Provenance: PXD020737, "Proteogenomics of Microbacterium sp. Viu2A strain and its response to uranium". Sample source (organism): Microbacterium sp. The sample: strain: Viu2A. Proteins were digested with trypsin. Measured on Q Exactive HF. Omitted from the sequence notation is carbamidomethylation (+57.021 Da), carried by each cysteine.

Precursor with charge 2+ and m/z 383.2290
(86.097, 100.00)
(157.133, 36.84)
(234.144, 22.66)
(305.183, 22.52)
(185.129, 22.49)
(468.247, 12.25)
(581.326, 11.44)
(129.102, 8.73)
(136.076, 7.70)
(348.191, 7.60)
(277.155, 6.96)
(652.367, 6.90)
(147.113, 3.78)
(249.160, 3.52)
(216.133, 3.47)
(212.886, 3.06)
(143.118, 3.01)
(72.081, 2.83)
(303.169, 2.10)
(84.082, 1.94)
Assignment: LALYASK (prob. 0.99)
Modifications: none
Bonds covered: 6 of 6
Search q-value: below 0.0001
Precursor neutral mass: 764.443 Da
Order not fixed by the main ion series: none
Fragment ions:
(86.097, 100.00) <imm L/I>
(157.133, 36.84) <a2+>
(234.144, 22.66) <y2+>
(305.183, 22.52) <y3+>
(185.129, 22.49) <b2+>
(468.247, 12.25) <y4+>
(581.326, 11.44) <y5+>
(129.102, 8.73) <y1-H2O+>
(136.076, 7.70) <imm Y>
(348.191, 7.60) <int(ALY)>
(277.155, 6.96) <int(LY)>
(652.367, 6.90) <y6+>
(147.113, 3.78) <y1+>
(249.160, 3.52) <int(LY-CO)>
(216.133, 3.47) <y2-H2O+>
(212.886, 3.06) <?>
(143.118, 3.01) <?>
(72.081, 2.83) <?>
(303.169, 2.10) <?>
(84.082, 1.94) <imm K-NH3>